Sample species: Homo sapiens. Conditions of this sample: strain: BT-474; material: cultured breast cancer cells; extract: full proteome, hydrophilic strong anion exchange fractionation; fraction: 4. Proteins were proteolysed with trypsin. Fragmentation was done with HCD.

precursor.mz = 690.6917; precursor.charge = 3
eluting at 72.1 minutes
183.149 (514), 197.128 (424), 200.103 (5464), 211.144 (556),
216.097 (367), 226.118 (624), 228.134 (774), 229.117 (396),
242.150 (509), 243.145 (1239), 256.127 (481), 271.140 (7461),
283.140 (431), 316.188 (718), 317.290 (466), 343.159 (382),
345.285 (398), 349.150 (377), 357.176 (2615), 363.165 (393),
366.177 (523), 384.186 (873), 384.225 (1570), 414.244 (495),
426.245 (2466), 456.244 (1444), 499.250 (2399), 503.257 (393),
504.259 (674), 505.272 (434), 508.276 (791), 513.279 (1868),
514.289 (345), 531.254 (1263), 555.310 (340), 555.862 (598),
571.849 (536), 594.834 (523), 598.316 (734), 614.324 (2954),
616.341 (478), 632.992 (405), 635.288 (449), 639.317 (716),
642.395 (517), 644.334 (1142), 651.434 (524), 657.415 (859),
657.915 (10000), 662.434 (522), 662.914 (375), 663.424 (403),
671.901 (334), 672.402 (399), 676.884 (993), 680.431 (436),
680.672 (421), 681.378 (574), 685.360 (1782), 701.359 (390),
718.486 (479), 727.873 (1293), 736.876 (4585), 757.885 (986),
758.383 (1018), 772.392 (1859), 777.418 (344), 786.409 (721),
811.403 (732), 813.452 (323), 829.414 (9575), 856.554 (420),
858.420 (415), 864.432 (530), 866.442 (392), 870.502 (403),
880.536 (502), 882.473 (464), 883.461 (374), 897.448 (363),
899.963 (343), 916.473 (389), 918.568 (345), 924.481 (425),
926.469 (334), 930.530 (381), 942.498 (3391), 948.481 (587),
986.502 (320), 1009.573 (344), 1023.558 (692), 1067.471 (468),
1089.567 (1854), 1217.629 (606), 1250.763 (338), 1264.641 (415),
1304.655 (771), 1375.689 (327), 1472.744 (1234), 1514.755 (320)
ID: (+43.01)-VGALDVPASQFLGSATSPGPR - 0.99
PTMs: carbamylation on the N-terminus
Elemental formula: C90H144N26O30
Intensity explained: 60%
Bonds covered: 16 of 20
Taxon: Homo sapiens
Measured neutral mass: 2069.053 Da
Stretches of unproven order: V1-G2, P18-R21
Peaks accounted for: {"int. VP": 197.128, "b2+": 200.103, "int. SQ": 216.097, "int. LD": 229.117, "int. GAL": 242.150, "a3+": 243.145, "int. PAS": 256.127, "b3+": 271.140, "int. TSPG": 343.159, "int. GALD": 357.176, "int. SQF": 363.165, "int. PASQ": 384.186, "b4+": 384.225, "y4+": 426.245, "b5+": 499.250, "y5+": 513.279, "int. PASQF": 531.254, "b6+": 598.316, "y6+": 614.324, "int. PASQFL": 644.334, "y7+": 685.360, "y15-H2O++": 727.873, "y15++": 736.876, "y8+": 772.392, "y16++": 786.409, "y9-H2O+": 811.403, "y9+": 829.414, "y10-H2O+": 924.481, "y10+": 942.498, "y11+": 1089.567, "y12+": 1217.629, "y13+": 1304.655, "y14+": 1375.689, "y15+": 1472.744}